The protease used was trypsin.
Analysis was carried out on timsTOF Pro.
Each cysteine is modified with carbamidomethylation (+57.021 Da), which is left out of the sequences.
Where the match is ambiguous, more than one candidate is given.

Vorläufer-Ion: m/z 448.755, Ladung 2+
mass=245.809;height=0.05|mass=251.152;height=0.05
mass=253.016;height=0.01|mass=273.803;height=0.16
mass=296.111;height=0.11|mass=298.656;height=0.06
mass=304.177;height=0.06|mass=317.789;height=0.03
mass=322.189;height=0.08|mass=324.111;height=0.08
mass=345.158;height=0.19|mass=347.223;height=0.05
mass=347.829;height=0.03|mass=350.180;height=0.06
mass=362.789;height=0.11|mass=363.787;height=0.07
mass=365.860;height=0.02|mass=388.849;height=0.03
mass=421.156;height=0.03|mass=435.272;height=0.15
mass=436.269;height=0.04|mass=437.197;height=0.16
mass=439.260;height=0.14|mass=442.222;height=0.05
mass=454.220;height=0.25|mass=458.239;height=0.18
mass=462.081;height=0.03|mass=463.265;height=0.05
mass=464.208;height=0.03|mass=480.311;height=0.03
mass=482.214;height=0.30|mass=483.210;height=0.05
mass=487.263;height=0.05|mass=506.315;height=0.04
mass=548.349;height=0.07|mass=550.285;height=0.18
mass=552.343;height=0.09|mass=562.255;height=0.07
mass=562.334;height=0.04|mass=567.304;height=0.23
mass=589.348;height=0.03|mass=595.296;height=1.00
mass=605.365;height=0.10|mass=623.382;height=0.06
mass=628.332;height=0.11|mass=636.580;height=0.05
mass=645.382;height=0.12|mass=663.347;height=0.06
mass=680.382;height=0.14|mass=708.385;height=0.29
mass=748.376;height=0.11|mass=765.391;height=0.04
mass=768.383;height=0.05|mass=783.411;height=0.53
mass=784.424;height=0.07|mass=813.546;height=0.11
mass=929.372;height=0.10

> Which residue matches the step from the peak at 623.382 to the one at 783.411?
The interval measures 160.029 and matches cysteine (C) with carbamidomethylation, residue mass 160.031.

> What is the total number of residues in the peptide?
The peptide is 8 residues long.

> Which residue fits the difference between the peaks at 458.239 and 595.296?
The match is histidine (H): gap 137.057, residue mass 137.059.

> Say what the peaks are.
439.260	y4
552.343	y5
623.382	y6
783.411	y7
345.158	b3
458.239	b4
595.296	b5
708.385	b6
567.304	a5
680.382	a6
482.214	internal-CALH

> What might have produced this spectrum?
LCALHLLG
P(correct): 0.99

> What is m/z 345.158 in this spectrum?
Assignment for m/z 345.158: b3, i.e. the first 3 residues (LCA), charge 1+.

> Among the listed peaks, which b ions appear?
b3, b4, b5 and b6.

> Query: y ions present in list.
y4, y5, y6 and y7.